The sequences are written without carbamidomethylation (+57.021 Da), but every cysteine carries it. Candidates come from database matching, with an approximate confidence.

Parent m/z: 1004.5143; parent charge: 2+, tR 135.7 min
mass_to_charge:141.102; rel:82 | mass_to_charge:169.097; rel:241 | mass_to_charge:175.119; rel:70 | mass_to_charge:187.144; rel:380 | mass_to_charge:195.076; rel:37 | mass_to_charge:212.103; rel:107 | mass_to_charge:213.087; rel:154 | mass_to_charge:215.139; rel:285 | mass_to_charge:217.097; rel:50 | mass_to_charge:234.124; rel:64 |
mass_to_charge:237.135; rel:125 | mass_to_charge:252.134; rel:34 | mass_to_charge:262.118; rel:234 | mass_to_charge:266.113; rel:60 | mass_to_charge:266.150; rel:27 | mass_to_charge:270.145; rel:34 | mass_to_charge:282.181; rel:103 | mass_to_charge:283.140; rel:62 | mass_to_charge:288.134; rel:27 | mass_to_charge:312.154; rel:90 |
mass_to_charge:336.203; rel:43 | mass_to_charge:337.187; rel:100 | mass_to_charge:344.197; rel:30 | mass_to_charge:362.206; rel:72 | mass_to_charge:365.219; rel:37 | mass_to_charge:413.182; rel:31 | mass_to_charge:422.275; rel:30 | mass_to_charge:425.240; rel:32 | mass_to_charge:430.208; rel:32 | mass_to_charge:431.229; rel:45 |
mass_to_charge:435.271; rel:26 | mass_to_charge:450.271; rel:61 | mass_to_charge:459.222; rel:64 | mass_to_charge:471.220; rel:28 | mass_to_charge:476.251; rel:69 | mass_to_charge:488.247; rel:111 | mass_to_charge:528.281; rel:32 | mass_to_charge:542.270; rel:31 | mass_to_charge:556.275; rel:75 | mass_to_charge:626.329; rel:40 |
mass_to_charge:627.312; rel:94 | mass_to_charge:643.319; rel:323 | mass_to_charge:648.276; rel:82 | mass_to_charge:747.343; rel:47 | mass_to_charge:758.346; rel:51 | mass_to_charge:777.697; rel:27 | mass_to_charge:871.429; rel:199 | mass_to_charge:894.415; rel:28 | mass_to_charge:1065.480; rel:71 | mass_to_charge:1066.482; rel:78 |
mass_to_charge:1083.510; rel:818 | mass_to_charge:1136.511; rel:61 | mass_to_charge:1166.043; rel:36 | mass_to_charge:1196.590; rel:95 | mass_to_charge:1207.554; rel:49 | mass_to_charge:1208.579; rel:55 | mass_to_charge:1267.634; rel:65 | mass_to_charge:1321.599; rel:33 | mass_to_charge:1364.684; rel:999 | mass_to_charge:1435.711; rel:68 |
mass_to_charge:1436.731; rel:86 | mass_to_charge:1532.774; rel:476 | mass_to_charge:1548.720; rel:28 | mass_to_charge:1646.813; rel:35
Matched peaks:
y1 175.119
y4 542.270
y5 643.319
y6 758.346
y7 871.429
y9 1083.510
y10 1196.590
y11 1267.634
y12 1364.684
y13 1435.711
y14 1532.774
y15 1646.813
b2 215.139
b3 362.206
b4 476.251
y9-17 1066.482
b3-18 344.197
b4-17 459.222
b5-17 556.275
b6-18 626.329
b6-17 627.312
a2 187.144
internal-PA-28 141.102
internal-PA 169.097
internal-NP 212.103
internal-PD 213.087
internal-FN-28 234.124
internal-FN 262.118
internal-PAP 266.150
internal-PAI 282.181
internal-NPA 283.140
internal-PAPA 337.187
internal-FNPA 430.208
internal-PAPAI 450.271
Best candidate: TIFNPAPAIPDLDTGFYR, 0.99
PTMs: none
Chemical formula: C94H138N22O27
Monoisotopic mass: 2007.0102 Da
Mass error: +1.9 ppm
Protein: Ribokinase (RBKS, A0A8C4HRY1)
Protein positions: 164-181
Neutral mass: 2007.014 Da
Stretches of unproven order: T1-I2, P10-D11, G15-Y17

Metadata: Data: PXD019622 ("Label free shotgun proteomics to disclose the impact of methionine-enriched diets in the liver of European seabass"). Origin (species): Dicentrarchus labrax. Experimental condition: material: liver; time: 85 days of feeding. The proteins were cleaved with trypsin. Spectrometer: Q Exactive.